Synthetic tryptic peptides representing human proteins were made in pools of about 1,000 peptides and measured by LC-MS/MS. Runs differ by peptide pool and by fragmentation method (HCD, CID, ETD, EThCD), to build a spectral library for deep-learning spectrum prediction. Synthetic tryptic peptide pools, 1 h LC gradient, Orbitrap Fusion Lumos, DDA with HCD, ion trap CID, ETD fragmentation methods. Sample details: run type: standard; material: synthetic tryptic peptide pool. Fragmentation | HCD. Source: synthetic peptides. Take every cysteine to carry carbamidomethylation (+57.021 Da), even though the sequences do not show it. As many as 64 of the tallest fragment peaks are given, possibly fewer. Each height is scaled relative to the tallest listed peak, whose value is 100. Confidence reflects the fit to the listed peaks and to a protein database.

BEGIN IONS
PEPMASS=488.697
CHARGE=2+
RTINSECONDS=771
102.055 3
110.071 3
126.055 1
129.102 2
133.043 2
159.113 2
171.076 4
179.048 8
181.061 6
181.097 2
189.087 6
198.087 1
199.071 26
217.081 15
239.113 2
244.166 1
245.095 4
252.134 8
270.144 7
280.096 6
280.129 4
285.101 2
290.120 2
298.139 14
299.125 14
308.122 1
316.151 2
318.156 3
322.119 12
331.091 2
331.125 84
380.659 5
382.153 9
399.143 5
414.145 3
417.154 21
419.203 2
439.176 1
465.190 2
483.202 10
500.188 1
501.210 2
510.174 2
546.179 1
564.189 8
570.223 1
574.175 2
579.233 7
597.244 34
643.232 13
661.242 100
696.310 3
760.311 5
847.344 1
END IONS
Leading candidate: ESVPM(ox)HTC, secure, 99%
Elemental formula: C38H61N11O15S2
Explained intensity: 86%
Measured neutral mass: 975.379 Da
Cleavage: one end was not made by the enzyme
Peaks accounted for: 102.055 = a1, 110.071 = immonium H, 133.043 = immonium C(cam), 179.048 = y1, 189.087 = a2, 199.071 = b2-H2O, 217.081 = b2, 239.113 = internal HT, 245.095 = internal PM(ox), 280.096 = y2, 285.101 = internal M(ox)H, 298.139 = b3-H2O, 299.125 = y5-CH4SO++, 316.151 = b3, 322.119 = y5-H2O++, 331.125 = y5++, 380.659 = y6++, 382.153 = internal PM(ox)H, 399.143 = y3-H2O, 417.154 = y3, 483.202 = internal PM(ox)HT, 500.188 = y4-CH4SO, 546.179 = y4-H2O, 564.189 = y4, 597.244 = y5-CH4SO, 643.232 = y5-H2O, 661.242 = y5, 696.310 = y6-CH4SO, 760.311 = y6, 847.344 = y7